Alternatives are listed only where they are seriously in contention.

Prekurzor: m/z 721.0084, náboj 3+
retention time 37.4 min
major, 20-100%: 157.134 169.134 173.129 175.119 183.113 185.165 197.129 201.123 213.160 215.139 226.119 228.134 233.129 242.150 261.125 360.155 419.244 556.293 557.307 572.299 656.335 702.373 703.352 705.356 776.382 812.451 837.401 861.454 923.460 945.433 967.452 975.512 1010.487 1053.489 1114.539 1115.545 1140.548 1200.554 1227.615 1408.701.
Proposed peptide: INPYMSSPC[Carbamidomethyl]HIEMILAER
Est. probability: 0.90
Not ruled out: nothing close
Mods: carbamidomethylation on C9 | Chemical formula: C93H149N25O28S3 | Calculated mass: 2160.0166 Da | Precursor error: -6.1 ppm | Matched intensity: 15% | Backbone bonds with an ion: 5 of 17 | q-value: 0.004 | Source protein: Large ribosomal subunit protein uL22 (pdam_00000771, A0A3M6TVF2) | Measured neutral mass: 2160.003 Da
Fragment matches: 175.12 is y1, 228.13 is b2, 556.29 is y9²⁺, 837.40 is y14²⁺, 861.45 is y7, 967.45 is y16²⁺

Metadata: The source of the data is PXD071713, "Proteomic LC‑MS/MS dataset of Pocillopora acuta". Species: Pocillopora acuta. Sample conditions: material: whole larvae (pool of 10); time: stage 4 settler. Digested with trypsin. Which instrument and fragmentation? Q Exactive HF and HCD.